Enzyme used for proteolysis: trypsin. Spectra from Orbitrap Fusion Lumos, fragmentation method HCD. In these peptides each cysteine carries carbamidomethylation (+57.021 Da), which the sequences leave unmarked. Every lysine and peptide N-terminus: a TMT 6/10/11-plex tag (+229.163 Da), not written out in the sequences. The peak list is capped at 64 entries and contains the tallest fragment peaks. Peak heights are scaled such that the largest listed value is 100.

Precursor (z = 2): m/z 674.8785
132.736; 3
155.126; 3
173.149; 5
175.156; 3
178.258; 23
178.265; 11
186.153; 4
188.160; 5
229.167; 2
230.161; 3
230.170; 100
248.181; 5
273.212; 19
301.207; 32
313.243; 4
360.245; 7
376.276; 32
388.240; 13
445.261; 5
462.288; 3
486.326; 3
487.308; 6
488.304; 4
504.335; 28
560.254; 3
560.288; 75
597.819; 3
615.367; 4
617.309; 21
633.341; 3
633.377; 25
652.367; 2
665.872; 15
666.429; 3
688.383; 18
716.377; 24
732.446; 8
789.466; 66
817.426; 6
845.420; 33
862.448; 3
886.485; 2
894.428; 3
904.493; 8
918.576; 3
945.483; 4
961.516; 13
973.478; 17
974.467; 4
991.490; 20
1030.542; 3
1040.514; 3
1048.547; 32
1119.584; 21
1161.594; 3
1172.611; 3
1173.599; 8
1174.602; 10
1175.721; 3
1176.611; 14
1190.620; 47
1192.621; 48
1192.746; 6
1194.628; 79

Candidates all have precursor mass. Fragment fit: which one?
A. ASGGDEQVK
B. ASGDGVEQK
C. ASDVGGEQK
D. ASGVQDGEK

The answer is B. b and y ions that find a matching peak: 10 for A, 16 for B, 10 for C and 8 for D.

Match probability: 0.99
Peak identities: 376.28 [y1], 504.34 [y2], 633.38 [y3], 732.45 [y4], 789.47 [y5], 904.49 [y6], 961.52 [y7], 1048.55 [y8], 301.21 [b1], 388.24 [b2], 445.26 [b3], 560.29 [b4], 617.31 [b5], 716.38 [b6], 845.42 [b7], 973.48 [b8], 486.33 [y2-H2O], 487.31 [y2-NH3], 615.37 [y3-H2O], 886.49 [y6-H2O], 1030.54 [y8-H2O], 273.21 [a1], 360.25 [a2], 688.38 [a6], 817.43 [a7], 945.48 [a8], 665.87 [parent-H2O²⁺], 230.17 [intact tag]